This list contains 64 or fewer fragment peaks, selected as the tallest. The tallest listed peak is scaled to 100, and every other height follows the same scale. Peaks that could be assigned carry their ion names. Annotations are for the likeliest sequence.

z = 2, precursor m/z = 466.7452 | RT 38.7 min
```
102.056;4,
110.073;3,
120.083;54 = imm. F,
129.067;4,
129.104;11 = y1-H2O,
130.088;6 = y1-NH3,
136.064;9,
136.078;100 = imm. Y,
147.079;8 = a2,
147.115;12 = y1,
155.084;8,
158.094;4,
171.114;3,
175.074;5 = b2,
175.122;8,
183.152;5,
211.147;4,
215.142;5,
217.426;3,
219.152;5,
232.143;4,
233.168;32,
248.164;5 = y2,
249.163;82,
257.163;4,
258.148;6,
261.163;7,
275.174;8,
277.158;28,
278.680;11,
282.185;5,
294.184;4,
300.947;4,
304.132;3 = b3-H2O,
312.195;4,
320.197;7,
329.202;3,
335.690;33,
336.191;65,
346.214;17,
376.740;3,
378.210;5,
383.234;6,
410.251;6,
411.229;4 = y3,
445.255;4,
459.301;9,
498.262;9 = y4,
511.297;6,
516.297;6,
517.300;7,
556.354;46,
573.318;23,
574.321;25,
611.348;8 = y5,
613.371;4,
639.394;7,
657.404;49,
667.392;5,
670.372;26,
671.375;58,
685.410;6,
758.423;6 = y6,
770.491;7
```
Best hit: SSFISYTK
Confidence: very high
Modified residues: none; Molecular formula: C43H65N9O14; Calculated monoisotopic mass: 931.4651 Da; Share of listed intensity explained: 25%; Backbone bonds with an ion: 6 of 7; Protein match: Histidinol dehydrogenase (hisD, A0A1D2LKB4); Residues the ladder does not order: none
Probable co-eluting peptide: YLTPLAQK [z=2] - y2 275.17, b2 277.16, y3 346.21, b3 378.21, y4 459.30, y5 556.35, y6 657.40, y7 770.49

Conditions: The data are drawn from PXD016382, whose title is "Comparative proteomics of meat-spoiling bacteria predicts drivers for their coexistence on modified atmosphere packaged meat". Peptides were generated by digestion with trypsin. Mass spectrometer Q Exactive HF-X, fragmentation HCD.